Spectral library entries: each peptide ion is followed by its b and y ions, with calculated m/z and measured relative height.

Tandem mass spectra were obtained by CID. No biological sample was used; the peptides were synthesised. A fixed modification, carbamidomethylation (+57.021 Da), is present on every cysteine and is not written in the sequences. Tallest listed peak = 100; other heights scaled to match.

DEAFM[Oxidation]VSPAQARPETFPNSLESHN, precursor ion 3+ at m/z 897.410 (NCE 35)
245.077 : 1% [b2]
270.120 : 1% [y2]
300.143 : 1% [y5++]
316.114 : 3% [b3]
357.152 : 1% [y3]
449.207 : 1% [y8++]
463.182 : 3% [b4]
486.194 : 1% [y4]
573.265 : 1% [y10++]
599.278 : 2% [y5]
610.218 : 4% [b5]
660.306 : 3% [b12++]
686.310 : 3% [y6]
686.312 : 3% [y12++]
708.832 : 2% [b13++]
709.286 : 12% [b6]
764.363 : 9% [y13++]
773.354 : 2% [b14++]
796.318 : 10% [b7]
799.882 : 8% [y14++]
800.353 : 5% [y7]
823.878 : 5% [b15++]
863.911 : 6% [y15++]
899.429 : 1% [y16++]
945.938 : 1% [b17++]
947.956 : 49% [y17++]
964.408 : 2% [b9]
991.472 : 100% [y18++]
1002.960 : 1% [b18++]
1041.006 : 49% [y19++]
1044.474 : 3% [y9]
1046.476 : 1% [b19++]
1092.467 : 3% [b10]
1103.018 : 1% [b20++]
1114.524 : 49% [y20++]
1145.522 : 2% [y10]
1163.504 : 3% [b11]
1167.539 : 1% [b21++]
1188.058 : 12% [y21++]
1223.576 : 6% [y22++]
1319.605 : 1% [b12]
1371.618 : 2% [y12]
1416.658 : 1% [b13]
1527.719 : 1% [y13]
1545.700 : 1% [b14]
1646.748 : 1% [b15]
1726.814 : 1% [y15]
1890.869 : 1% [b17]

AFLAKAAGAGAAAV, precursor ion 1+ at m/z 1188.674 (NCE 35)
403.234 : 3% [b4]
516.278 : 1% [y7]
531.329 : 4% [b5]
602.366 : 18% [b6]
658.352 : 2% [y9]
673.403 : 19% [b7]
730.425 : 10% [b8]
786.447 : 4% [y10]
801.462 : 23% [b9]
857.484 : 4% [y11]
858.483 : 9% [b10]
929.520 : 39% [b11]
970.568 : 4% [y12]
1000.557 : 68% [b12]
1071.595 : 100% [b13]

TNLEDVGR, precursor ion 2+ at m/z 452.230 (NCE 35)
175.119 : 2% [y1]
216.098 : 60% [b2]
223.622 : 1% [y4++]
232.140 : 18% [y2]
288.143 : 1% [y5++]
329.182 : 26% [b3]
331.209 : 26% [y3]
344.685 : 8% [y6++]
401.706 : 5% [y7++]
446.236 : 50% [y4]
458.225 : 4% [b4]
573.251 : 6% [b5]
575.278 : 72% [y5]
672.320 : 4% [b6]
688.362 : 100% [y6]
729.341 : 1% [b7]
802.405 : 2% [y7]

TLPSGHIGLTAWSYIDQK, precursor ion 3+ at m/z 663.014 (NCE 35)
195.603 : 1% [y3++]
215.139 : 5% [b2]
252.145 : 1% [y4++]
275.171 : 2% [y2]
312.192 : 1% [b3]
377.193 : 1% [y6++]
382.208 : 1% [b8++]
390.198 : 4% [y3]
399.224 : 1% [b4]
456.245 : 1% [b5]
470.232 : 4% [y7++]
489.274 : 1% [b10++]
503.282 : 2% [y4]
505.751 : 2% [y8++]
524.793 : 3% [b11++]
556.275 : 1% [y9++]
593.304 : 2% [b6]
612.817 : 2% [y10++]
617.833 : 8% [b12++]
697.869 : 1% [y12++]
706.388 : 1% [b7]
753.378 : 5% [y6]
763.410 : 1% [b8]
766.399 : 1% [y13++]
794.910 : 1% [y14++]
799.422 : 6% [b15++]
856.936 : 3% [b16++]
876.494 : 1% [b9]
886.952 : 100% [y16++]
939.457 : 4% [y7]
943.494 : 1% [y17++]
977.541 : 1% [b10]
1010.494 : 1% [y8]
1048.579 : 2% [b11]
1111.542 : 1% [y9]
1224.626 : 1% [y10]
1234.658 : 1% [b12]
1281.647 : 1% [y11]
1321.690 : 1% [b13]

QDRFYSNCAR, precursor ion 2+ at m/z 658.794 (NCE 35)
244.093 : 3% [b2]
246.156 : 2% [y2]
304.134 : 2% [y5++]
385.666 : 1% [y6++]
399.182 : 1% [b6++]
400.194 : 4% [b3]
406.187 : 3% [y3]
456.204 : 3% [b7++]
459.200 : 1% [y7++]
520.230 : 5% [y4]
536.219 : 4% [b8++]
537.251 : 100% [y8++]
547.262 : 2% [b4]
571.738 : 3% [b9++]
594.764 : 9% [y9++]
607.262 : 14% [y5]
710.326 : 3% [b5]
770.325 : 12% [y6]
797.358 : 4% [b6]
911.401 : 3% [b7]
917.393 : 17% [y7]
1071.431 : 4% [b8]
1073.495 : 1% [y8]
1142.468 : 8% [b9]
1188.521 : 2% [y9]

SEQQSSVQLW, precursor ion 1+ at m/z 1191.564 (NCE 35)
345.140 : 1% [b3]
446.240 : 1% [y3]
473.199 : 2% [b4]
545.308 : 1% [y4]
560.231 : 4% [b5]
632.340 : 1% [y5]
647.263 : 2% [b6]
719.372 : 3% [y6]
746.332 : 18% [b7]
847.431 : 3% [y7]
874.390 : 19% [b8]
975.489 : 5% [y8]
987.474 : 100% [b9]
1104.532 : 1% [y9]

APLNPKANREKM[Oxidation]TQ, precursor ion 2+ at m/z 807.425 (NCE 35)
248.124 : 1% [y2]
282.181 : 2% [b3]
395.159 : 4% [y3]
396.224 : 27% [b4]
493.277 : 2% [b5]
523.254 : 7% [y4]
546.301 : 1% [b10++]
609.817 : 63% [y10++]
610.349 : 63% [b11++]
621.372 : 11% [b6]
652.297 : 14% [y5]
666.838 : 100% [y11++]
683.867 : 14% [b12++]
692.409 : 15% [b7]
723.380 : 44% [y12++]
734.390 : 45% [b13++]
771.906 : 23% [y13++]
922.441 : 14% [y7]
962.553 : 10% [b9]
993.478 : 32% [y8]
1091.596 : 21% [b10]
1121.573 : 11% [y9]
1218.626 : 61% [y10]
1219.691 : 69% [b11]
1332.669 : 14% [y11]
1366.726 : 1% [b12]
1445.753 : 7% [y12]

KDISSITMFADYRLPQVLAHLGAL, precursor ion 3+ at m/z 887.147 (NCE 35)
260.160 : 1% [y3]
266.142 : 1% [b5++]
291.174 : 1% [y6++]
347.716 : 1% [y7++]
357.213 : 4% [b3]
373.208 : 3% [b7++]
373.245 : 3% [y4]
397.250 : 1% [y8++]
444.245 : 2% [b4]
461.279 : 1% [y9++]
510.303 : 11% [y5]
512.263 : 3% [b9++]
531.277 : 3% [b5]
566.348 : 2% [y11++]
581.341 : 9% [y6]
605.295 : 1% [b11++]
644.361 : 10% [b6]
644.398 : 10% [y12++]
694.425 : 8% [y7]
725.930 : 100% [y13++]
745.409 : 7% [b7]
764.877 : 28% [b13++]
783.444 : 7% [y14++]
793.493 : 8% [y8]
818.962 : 10% [y15++]
821.419 : 47% [b14++]
876.450 : 6% [b8]
892.496 : 3% [y16++]
921.552 : 2% [y9]
933.975 : 5% [b16++]
958.017 : 9% [y17++]
983.509 : 14% [b17++]
1008.540 : 33% [y18++]
1018.604 : 12% [y10]
1023.518 : 7% [b9]
1040.051 : 19% [b18++]
1065.082 : 15% [y19++]
1075.569 : 50% [b19++]
1094.555 : 6% [b10]
1108.598 : 18% [y20++]
1131.688 : 5% [y11]
1144.099 : 29% [b20++]
1152.115 : 34% [y21++]
1200.641 : 9% [b21++]
1208.656 : 23% [y22++]
1209.582 : 58% [b11]
1264.670 : 2% [b23++]
1266.170 : 52% [y23++]
1287.790 : 3% [y12]
1372.645 : 2% [b12]
1450.853 : 4% [y13]
1528.746 : 2% [b13]
1565.880 : 1% [y14]
1636.917 : 1% [y15]
1641.830 : 1% [b14]
1738.883 : 1% [b15]
1783.985 : 1% [y16]
1866.942 : 1% [b16]
1915.026 : 1% [y17]